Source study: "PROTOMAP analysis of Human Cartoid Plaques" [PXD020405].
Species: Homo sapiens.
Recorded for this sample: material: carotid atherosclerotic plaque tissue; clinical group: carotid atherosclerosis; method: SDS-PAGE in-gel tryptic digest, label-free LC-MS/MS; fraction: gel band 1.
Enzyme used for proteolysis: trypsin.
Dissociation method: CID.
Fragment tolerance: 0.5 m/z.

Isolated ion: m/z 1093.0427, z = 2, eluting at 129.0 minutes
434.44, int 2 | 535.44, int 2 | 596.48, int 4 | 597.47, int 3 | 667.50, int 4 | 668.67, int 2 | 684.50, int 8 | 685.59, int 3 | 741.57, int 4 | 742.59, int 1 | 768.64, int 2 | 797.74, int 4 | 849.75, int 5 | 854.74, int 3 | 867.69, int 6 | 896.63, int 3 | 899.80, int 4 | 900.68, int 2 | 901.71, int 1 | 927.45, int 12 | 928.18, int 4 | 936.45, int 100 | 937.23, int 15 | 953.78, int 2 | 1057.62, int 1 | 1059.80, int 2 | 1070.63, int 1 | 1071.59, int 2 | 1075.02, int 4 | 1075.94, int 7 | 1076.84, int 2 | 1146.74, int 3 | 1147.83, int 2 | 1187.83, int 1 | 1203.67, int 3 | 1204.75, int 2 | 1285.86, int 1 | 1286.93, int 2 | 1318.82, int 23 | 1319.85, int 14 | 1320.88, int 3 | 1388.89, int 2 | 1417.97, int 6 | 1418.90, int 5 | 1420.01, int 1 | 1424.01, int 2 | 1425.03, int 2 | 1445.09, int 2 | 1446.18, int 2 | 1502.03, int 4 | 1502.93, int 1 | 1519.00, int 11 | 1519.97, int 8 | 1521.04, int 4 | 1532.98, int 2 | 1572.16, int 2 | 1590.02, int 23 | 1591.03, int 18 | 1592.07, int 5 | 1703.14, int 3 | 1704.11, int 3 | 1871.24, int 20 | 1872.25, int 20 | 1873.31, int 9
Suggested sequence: WQPAIATVD(+57.02)SYVISYTGEK
Chance of being right: 0.70
Other possibilities: something else (confidence 0.30)
Interpreted peaks:
434.44, int 2 (y4) | 535.44, int 2 (none) | 596.48, int 4 (b5) | 597.47, int 3 (none) | 667.50, int 4 (none) | 668.67, int 2 (none) | 684.50, int 8 (y6) | 685.59, int 3 (y6+i) | 741.57, int 4 (none) | 742.59, int 1 (none) | 768.64, int 2 (b7) | 797.74, int 4 (y7) | 849.75, int 5 (b8-H2O) | 854.74, int 3 (none) | 867.69, int 6 (b8) | 896.63, int 3 (y8) | 899.80, int 4 (none) | 900.68, int 2 (none) | 901.71, int 1 (none) | 927.45, int 12 (y17-H2O²⁺) | 928.18, int 4 (none) | 936.45, int 100 (y17²⁺) | 937.23, int 15 (none) | 953.78, int 2 (none) | 1057.62, int 1 (none) | 1059.80, int 2 (y9) | 1070.63, int 1 (none) | 1071.59, int 2 (none) | 1075.02, int 4 (none) | 1075.94, int 7 (none) | 1076.84, int 2 (none) | 1146.74, int 3 (y10) | 1147.83, int 2 (y10+i) | 1187.83, int 1 (none) | 1203.67, int 3 (none) | 1204.75, int 2 (none) | 1285.86, int 1 (none) | 1286.93, int 2 (none) | 1318.82, int 23 (y11) | 1319.85, int 14 (y11+i) | 1320.88, int 3 (none) | 1388.89, int 2 (b12) | 1417.97, int 6 (y12) | 1418.90, int 5 (y12+i) | 1420.01, int 1 (none) | 1424.01, int 2 (none) | 1425.03, int 2 (none) | 1445.09, int 2 (none) | 1446.18, int 2 (none) | 1502.03, int 4 (b13) | 1502.93, int 1 (b13+i) | 1519.00, int 11 (y13) | 1519.97, int 8 (y13+i) | 1521.04, int 4 (none) | 1532.98, int 2 (none) | 1572.16, int 2 (none) | 1590.02, int 23 (y14) | 1591.03, int 18 (y14+i) | 1592.07, int 5 (none) | 1703.14, int 3 (y15) | 1704.11, int 3 (y15+i) | 1871.24, int 20 (y17) | 1872.25, int 20 (y17+i) | 1873.31, int 9 (none)